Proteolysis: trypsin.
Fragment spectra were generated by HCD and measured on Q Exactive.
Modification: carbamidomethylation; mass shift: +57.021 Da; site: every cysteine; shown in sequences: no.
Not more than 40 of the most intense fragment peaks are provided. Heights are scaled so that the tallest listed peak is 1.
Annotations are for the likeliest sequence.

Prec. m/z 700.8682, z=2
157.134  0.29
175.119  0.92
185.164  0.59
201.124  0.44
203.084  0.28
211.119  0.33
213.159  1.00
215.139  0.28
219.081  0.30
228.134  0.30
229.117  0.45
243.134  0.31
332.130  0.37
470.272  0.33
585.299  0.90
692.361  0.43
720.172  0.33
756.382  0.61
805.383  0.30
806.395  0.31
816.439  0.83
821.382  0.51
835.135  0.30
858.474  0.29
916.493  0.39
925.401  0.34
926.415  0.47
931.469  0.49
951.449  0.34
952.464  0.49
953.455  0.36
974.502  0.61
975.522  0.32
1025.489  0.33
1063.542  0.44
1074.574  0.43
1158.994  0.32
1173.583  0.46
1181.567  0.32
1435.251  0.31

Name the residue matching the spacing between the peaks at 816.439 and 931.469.
The observed gap, 115.030, agrees with the residue mass of aspartate (D), 115.027.

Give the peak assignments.
mz,ion
175.119,y1
211.119,b2-NH3
470.272,b4
585.299,b5
692.361,p-NH3++
816.439,y6
916.493,b8
931.469,y7
1173.583,y9

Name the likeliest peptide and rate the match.
ARLEDALFFYR
Confidence: confident
Not ruled out: nothing close

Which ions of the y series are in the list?
y1, y6, y7 and y9.